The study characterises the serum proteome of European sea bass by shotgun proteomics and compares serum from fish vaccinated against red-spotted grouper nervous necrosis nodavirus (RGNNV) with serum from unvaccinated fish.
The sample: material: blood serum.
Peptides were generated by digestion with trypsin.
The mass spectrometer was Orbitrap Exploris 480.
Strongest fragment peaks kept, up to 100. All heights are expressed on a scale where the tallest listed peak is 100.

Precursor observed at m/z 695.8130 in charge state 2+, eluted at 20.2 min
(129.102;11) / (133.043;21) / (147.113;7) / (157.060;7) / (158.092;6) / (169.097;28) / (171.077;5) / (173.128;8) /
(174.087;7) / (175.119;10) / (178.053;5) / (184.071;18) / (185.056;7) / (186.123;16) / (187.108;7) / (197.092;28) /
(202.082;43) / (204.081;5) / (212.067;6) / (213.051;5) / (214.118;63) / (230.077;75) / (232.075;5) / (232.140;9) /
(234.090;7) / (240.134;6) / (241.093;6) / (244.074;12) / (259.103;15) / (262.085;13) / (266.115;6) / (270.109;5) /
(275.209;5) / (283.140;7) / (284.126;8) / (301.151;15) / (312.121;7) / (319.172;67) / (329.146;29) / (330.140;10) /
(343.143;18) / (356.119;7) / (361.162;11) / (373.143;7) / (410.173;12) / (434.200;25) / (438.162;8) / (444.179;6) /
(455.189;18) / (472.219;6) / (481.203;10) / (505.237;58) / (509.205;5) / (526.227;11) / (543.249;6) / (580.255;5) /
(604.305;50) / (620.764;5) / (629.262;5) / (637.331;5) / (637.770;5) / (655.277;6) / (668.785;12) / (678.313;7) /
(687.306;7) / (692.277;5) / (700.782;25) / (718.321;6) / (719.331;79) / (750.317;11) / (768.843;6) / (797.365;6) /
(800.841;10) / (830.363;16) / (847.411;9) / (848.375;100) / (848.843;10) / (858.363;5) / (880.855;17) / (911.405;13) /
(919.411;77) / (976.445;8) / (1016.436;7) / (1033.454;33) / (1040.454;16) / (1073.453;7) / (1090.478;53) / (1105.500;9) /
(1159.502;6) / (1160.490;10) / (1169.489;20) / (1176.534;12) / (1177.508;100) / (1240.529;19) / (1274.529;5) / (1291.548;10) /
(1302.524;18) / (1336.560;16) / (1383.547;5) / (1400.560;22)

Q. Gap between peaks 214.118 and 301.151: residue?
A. Observed 87.033, residue mass 87.032, matched to serine (S).

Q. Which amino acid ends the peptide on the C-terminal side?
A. R, that is, arginine.

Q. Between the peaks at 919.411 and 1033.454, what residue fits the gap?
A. Gap: 114.043 | Match: asparagine (N) | Residue mass: 114.043

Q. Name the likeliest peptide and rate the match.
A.
1. VNSGNAEDVADSGR	99%

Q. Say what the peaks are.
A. 175.12 (y(1)) | 232.14 (y(2)) | 319.17 (y(3)) | 434.20 (y(4)) | 505.24 (y(5)) | 604.31 (y(6)) | 719.33 (y(7)) | 848.38 (y(8)) | 919.41 (y(9)) | 1033.45 (y(10)) | 1090.48 (y(11)) | 1177.51 (y(12)) | 1291.55 (y(13)) | 214.12 (b(2)) | 301.15 (b(3)) | 472.22 (b(5)) | 543.25 (b(6)) | 158.09 (y(1)-NH3) | 830.36 (y(8)-H2O) | 1016.44 (y(10)-NH3) | 1073.45 (y(11)-NH3) | 1160.49 (y(12)-NH3) | 580.26 (y(12)-H2O 2+) | 1274.53 (y(13)-NH3) | 637.77 (y(13)-NH3 2+) | 197.09 (b(2)-NH3) | 283.14 (b(3)-H2O) | 284.13 (b(3)-NH3) | 455.19 (b(5)-NH3) | 526.23 (b(6)-NH3) | 186.12 (a(2)) | 687.31 (precursor-NH3 2+) | 174.09 (int NS-CO) | 184.07 (int NS-H2O) | 202.08 (int NS) | 241.09 (int NSG-H2O) | 259.10 (int NSG) | 330.14 (int SGNA) | 373.14 (int NSGN)

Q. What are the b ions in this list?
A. b2, b3, b5 and b6.